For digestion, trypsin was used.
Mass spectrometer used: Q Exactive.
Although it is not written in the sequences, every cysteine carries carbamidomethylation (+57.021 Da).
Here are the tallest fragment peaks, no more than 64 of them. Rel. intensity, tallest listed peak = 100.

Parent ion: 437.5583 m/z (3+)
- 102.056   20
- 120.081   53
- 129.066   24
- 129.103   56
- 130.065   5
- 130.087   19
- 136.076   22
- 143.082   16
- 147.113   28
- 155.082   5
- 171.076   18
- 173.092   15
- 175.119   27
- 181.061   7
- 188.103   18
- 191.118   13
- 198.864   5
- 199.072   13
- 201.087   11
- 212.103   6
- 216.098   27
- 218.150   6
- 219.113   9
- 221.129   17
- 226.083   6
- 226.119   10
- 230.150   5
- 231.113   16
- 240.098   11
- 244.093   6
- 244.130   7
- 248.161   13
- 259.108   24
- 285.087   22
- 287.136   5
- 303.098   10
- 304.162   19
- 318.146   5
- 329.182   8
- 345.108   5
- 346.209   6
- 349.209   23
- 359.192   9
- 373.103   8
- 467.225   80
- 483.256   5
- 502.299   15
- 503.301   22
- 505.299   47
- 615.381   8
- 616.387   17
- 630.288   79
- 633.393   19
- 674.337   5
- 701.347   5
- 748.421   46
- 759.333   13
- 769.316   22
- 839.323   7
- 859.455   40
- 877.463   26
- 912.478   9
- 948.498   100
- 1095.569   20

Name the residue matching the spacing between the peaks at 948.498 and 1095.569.
The gap equals 147.071 and corresponds to phenylalanine (F), which has a residue mass of 147.068.

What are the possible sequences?
NTFAEDKGVTTK
Estimated probability: 99%

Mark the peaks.
948.50 y(9), 129.10 y(1)-H2O, 120.08 F immonium, 505.30 y(5), 748.42 y(7), 859.46 y(8)-H2O, 147.11 y(1), 216.10 b(2), 877.46 y(8), 349.21 y(3), 102.06 E immonium, 1095.57 y(10), 633.39 y(6), 130.09 y(1)-NH3, 188.10 a(2), 173.09 int AE-CO, 191.12 int FA-CO, 248.16 y(2), 199.07 b(2)-NH3, 201.09 int AE, 219.11 int FA, 359.19 int GVTT, 615.38 y(6)-H2O, 244.13 int DK, 230.15 y(2)-H2O

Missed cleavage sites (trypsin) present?
missed=1; after K7.